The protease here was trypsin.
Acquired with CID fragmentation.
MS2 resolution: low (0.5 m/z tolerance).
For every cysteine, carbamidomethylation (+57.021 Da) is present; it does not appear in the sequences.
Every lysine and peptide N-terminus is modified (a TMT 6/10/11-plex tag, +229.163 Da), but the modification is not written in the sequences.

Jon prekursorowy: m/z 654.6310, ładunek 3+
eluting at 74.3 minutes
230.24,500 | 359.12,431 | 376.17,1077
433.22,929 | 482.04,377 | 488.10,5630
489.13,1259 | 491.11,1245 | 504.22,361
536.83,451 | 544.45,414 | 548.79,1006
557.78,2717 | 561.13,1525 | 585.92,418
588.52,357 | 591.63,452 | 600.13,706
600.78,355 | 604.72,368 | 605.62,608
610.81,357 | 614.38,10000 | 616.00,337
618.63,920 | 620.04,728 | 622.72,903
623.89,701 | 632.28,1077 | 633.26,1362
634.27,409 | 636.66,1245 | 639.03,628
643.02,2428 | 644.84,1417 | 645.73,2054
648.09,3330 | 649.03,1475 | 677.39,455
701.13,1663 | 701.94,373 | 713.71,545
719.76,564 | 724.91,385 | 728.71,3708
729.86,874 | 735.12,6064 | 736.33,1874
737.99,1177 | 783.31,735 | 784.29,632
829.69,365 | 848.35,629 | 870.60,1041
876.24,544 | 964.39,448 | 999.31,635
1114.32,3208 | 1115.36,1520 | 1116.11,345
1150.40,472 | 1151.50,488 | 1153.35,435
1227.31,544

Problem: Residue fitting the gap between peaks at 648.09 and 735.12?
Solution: Measured gap 87.03 versus residue mass 87.03: a match to serine (S).

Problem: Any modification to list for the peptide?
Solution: No reportable modification.

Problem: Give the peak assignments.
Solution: y4 at 488.10; y5 at 648.09; y6 at 735.12; y7 at 848.35; y8(2+) at 482.04; b2 at 491.11; b4 at 783.31; b6 at 999.31; b7 at 1114.32; b7(2+) at 557.78; b8 at 1227.31; b8(2+) at 614.38; b10(2+) at 737.99; b12(2+) at 829.69; y11-H2O(2+) at 645.73; b7-H2O(2+) at 548.79; b10-H2O(2+) at 728.71; y4 13C at 489.13; y5 13C at 649.03; b7 13C at 1115.36

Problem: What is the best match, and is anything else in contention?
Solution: FNYESEDISCPSER (confidence 0.99)

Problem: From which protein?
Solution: Anoctamin-6 (Ano6, Q6P9J9, Mus musculus), residues 253 to 266.

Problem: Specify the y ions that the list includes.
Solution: y4, y5, y6, y7 and y8.

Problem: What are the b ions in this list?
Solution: b2, b4, b6, b7, b8, b10 and b12.

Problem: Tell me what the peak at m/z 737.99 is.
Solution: The peak at m/z 737.99 is b10(2+): the first 10 residues (FNYESEDISC), charge 2+.